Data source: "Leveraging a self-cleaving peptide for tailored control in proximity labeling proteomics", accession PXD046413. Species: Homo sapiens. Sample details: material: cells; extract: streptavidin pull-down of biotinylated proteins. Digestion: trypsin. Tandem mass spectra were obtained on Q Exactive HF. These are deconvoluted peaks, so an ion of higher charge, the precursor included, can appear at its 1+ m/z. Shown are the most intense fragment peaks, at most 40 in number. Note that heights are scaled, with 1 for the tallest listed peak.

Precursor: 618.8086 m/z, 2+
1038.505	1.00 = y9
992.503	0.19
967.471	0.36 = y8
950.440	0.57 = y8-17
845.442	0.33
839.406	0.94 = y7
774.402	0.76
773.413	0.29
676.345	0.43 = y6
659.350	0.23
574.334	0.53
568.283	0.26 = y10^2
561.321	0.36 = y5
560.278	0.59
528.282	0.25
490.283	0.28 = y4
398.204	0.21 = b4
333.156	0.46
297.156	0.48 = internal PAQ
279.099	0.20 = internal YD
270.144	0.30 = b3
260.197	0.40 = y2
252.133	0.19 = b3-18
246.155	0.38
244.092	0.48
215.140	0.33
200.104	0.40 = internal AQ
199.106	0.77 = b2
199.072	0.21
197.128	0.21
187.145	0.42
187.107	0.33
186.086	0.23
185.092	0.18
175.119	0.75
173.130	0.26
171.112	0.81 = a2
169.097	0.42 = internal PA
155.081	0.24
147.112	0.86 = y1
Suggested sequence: TPAQYDASE(+14.02)LK
Match confidence: 85%
Modified residues: methylation on E9; Molecular formula: C54H85N13O20; Calculated mass: 1235.6034 Da; Precursor error: -0.6 ppm; Intensity explained: 55%; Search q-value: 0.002; Measured neutral mass: 1235.603 Da; Stretches of unproven order: S8-E9